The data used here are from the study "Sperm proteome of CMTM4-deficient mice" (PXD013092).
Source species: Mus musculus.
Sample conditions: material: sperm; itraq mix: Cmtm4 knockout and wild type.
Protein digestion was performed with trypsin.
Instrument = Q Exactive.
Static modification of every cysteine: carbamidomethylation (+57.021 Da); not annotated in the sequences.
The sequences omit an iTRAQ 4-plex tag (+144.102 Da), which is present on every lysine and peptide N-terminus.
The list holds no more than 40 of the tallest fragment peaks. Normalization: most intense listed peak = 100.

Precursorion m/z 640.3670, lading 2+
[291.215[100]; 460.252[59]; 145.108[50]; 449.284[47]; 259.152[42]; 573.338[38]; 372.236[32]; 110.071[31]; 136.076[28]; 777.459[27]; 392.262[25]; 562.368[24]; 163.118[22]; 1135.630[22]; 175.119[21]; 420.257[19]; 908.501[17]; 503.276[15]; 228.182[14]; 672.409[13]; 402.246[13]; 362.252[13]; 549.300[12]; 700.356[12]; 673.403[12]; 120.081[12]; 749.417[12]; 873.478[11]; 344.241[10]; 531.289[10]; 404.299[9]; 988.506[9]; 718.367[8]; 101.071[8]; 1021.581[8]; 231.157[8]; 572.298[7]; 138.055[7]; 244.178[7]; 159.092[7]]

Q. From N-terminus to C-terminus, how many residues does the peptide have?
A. The peptide has 9 residues.

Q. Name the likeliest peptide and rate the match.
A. NLMSQLGTK
Assignment confidence: secure, 99%

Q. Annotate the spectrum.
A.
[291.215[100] y(1); 460.252[59] none; 145.108[50] whole tag; 449.284[47] y(3); 259.152[42] b(1); 573.338[38] none; 372.236[32] b(2); 110.071[31] none; 136.076[28] none; 777.459[27] y(6); 392.262[25] y(2); 562.368[24] y(4); 163.118[22] none; 1135.630[22] none; 175.119[21] none; 420.257[19] none; 908.501[17] y(7); 503.276[15] b(3); 228.182[14] none; 672.409[13] y(5)-H2O; 402.246[13] none; 362.252[13] none; 549.300[12] none; 700.356[12] b(5)-H2O; 673.403[12] y(5)-NH3; 120.081[12] none; 749.417[12] none; 873.478[11] none; 344.241[10] a(2); 531.289[10] none; 404.299[9] none; 988.506[9] none; 718.367[8] b(5); 101.071[8] immonium Q; 1021.581[8] y(8); 231.157[8] a(1); 572.298[7] b(4)-H2O; 138.055[7] none; 244.178[7] none; 159.092[7] none]

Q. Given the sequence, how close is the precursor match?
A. The computed m/z is 640.3677; the error is therefore -1.2 ppm.

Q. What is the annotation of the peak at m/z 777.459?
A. The peak at m/z 777.459 is the ion y(6), which here means the last 6 residues (SQLGTK), charge 1+.

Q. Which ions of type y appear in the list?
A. y1, y2, y3, y4, y6, y7 and y8.